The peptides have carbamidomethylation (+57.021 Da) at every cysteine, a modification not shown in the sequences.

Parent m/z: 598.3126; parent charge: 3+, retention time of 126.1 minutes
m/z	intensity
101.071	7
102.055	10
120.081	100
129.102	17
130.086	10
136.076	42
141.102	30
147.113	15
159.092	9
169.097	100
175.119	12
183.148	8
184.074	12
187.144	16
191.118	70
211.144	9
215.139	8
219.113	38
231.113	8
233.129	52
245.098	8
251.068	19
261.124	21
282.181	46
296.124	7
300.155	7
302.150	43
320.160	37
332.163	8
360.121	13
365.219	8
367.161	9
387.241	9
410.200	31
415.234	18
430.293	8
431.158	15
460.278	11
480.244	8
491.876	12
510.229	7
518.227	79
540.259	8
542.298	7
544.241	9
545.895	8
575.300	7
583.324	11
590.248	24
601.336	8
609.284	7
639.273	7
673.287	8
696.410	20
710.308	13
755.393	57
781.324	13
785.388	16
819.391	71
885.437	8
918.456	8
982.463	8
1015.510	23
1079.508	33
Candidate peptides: {"AFTLPALPYPM[Oxidation]DALEK": "high"}
Mods: oxidation on M11
Mass error: +2.4 ppm
Matched intensity: 77%
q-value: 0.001
From protein: Superoxide dismutase (D9Q98_003245, A0A9D4YZ89)
Location: 33-48
Stretches of unproven order: A1-F2, L4-A6, P10-M11, A13-E15
Annotation: imm. E 102.055, imm. F 120.081, y1-H2O 129.102, y1-NH3 130.086, imm. Y 136.076, internal PA-CO 141.102, y1 147.113, internal PA 169.097, internal LP-CO 183.148, internal TL-CO 187.144, a2 191.118, internal LP 211.144, internal TL 215.139, b2 219.113, internal PY-CO 233.129, internal PM[Oxidation] 245.098, internal PY 261.124, internal LPA 282.181, internal DAL 300.155, b3-H2O 302.150, b3 320.160, internal PM[Oxidation]D 360.121, y7++ 410.200, b4-H2O 415.234, internal PM[Oxidation]DA 431.158, y4 460.278, y9++ 540.259, internal PALPY 542.298, internal PM[Oxidation]DAL 544.241, y5 575.300, b6-H2O 583.324, b6 601.336, internal PM[Oxidation]DALE 673.287, b7-H2O 696.410, y7-CH4SO 755.393, y7 819.391, y8-CH4SO 918.456, y8 982.463, y9-CH4SO 1015.510, y9 1079.508

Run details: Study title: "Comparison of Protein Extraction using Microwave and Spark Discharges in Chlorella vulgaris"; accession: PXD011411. The sample was obtained from Chlorella vulgaris. The study compares protein extraction from the green alga Chlorella vulgaris by classical microwave treatment and by a self-developed spark discharge (plasma), and looks at protein modifications to judge which method is gentler. Proteins were recovered from the supernatant and the pellet, processed either directly after treatment or after 2 h incubation on ice. Recorded for this sample: material: whole cells; treatment: spark discharge; extract: pellet; time: directly processed. Protease used: trypsin. Measured on Q Exactive (HCD).